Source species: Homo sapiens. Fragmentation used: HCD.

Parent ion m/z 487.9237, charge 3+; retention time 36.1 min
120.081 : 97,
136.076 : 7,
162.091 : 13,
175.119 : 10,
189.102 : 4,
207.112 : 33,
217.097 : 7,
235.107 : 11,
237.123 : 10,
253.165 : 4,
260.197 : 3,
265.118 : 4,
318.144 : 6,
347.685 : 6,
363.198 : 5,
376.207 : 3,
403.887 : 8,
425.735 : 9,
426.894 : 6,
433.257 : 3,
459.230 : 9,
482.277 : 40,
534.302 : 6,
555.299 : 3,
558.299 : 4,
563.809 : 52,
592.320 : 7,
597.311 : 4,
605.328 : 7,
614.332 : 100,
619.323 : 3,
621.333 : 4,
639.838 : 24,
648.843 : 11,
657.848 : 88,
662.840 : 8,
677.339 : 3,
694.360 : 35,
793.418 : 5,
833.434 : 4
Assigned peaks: 175.12 = y1, 363.20 = y3, 597.31 = y5, 694.36 = y6, 347.69 = y6++, 425.74 = y7++, 482.28 = y8++, 563.81 = y9++, 376.21 = y9+++, 614.33 = y10++, 657.85 = y11++, 235.11 = b2, 677.34 = y6-NH3, 833.43 = y7-NH3, 555.30 = y9-NH3++, 605.33 = y10-H2O++, 648.84 = y11-H2O++, 217.10 = b2-H2O, 318.14 = b3-H2O, 207.11 = a2, 237.12 = internal TY-CO, 265.12 = internal TY, 433.26 = internal YLR, 534.30 = internal TYLR, 120.08 = immonium F, 136.08 = immonium Y
Suggested sequence: FSTYLRPPHTSR
Posterior probability: 0.99
Chemical formula: C66H100N20O18
Error: -2.2 ppm
Share of listed intensity explained: 85%
Cleavages seen: 9 of 11
Taxon: Homo sapiens
Observed mass: 1460.749 Da
Stretches of unproven order: P8-H9, T10-S11